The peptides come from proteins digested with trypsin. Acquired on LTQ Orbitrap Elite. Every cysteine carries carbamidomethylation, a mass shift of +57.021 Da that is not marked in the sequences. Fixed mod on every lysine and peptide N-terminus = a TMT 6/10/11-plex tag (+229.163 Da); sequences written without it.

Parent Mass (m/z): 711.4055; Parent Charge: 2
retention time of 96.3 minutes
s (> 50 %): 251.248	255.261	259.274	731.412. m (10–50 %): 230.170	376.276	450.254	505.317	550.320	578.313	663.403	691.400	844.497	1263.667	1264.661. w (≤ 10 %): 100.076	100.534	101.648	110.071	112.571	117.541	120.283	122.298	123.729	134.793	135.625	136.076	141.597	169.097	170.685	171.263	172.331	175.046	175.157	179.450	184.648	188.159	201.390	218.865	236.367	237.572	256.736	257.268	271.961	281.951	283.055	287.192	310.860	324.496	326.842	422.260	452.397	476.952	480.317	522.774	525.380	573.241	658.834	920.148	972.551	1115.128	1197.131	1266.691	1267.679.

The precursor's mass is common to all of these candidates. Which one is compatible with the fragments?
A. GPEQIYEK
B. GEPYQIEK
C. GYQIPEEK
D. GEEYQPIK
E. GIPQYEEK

Result: C, GYQIPEEK. For the b and y ions, the match counts are 3 for A, 3 for B, 9 for C, 2 for D and 3 for E.

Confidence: 99%
Peaks accounted for: y4 at 731.412, b3 at 578.313, whole tag at 230.170, b4 at 691.400, y1 at 376.276, y5 at 844.497, a3 at 550.320, b2 at 450.254, a4 at 663.403, y2 at 505.317, a2 at 422.260, b1 at 287.192, y6 at 972.551, immonium Y at 136.076